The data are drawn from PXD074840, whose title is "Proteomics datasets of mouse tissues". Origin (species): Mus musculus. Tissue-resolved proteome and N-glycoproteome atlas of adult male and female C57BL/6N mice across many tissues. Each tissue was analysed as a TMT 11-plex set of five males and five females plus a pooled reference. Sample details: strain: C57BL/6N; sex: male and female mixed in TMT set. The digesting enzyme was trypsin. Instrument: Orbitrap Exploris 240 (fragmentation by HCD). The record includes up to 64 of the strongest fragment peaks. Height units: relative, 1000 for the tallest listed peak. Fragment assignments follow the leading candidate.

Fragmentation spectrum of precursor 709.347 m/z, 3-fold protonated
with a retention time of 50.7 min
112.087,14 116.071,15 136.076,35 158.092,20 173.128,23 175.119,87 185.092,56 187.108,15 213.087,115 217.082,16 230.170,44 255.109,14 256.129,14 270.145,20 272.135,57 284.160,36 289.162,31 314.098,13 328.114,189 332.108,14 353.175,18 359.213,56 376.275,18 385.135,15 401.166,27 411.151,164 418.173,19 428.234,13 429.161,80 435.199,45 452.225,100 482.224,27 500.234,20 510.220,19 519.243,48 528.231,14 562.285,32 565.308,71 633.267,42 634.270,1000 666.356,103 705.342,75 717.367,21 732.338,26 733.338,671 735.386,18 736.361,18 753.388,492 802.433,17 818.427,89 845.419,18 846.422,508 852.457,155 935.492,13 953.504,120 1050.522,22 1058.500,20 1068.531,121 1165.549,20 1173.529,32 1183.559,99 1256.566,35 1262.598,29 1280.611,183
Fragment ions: y1 (175.12), y2 (289.16), y3 (452.23), y4 (565.31), y5 (666.36), y6 (753.39), y7 (852.46), y8 (953.50), y9 (1068.53), y10 (1183.56), y11 (1280.61), b1 (359.21), b2 (519.24), b3 (634.27), b4 (733.34), b5 (846.42), b7 (1058.50), b8 (1173.53), y1-17 (158.09), y2-17 (272.14), y3-17 (435.20), y6-17 (736.36), y8-18 (935.49), y9-18 (1050.52), y10-18 (1165.55), y11-18 (1262.60), b9-18 (1256.57), a4 (705.34), a5 (818.43), int PD-28 (185.09), int VS (187.11), int PD (213.09), int DT (217.08), int DDT-18 (314.10), int PDD (328.11), int DDT (332.11), int PDDT (429.16), int PDDTV (528.23), immonium R-17 (112.09), immonium Y (136.08), whole tag (230.17)
Top hit: (+229.16)-EC(+57.02)DVLPDDTVSTLYNR (99%)
Chemical formula: C87[13C]4H145N22[15N]O33S | Backbone bonds with an ion: 15 of 15 | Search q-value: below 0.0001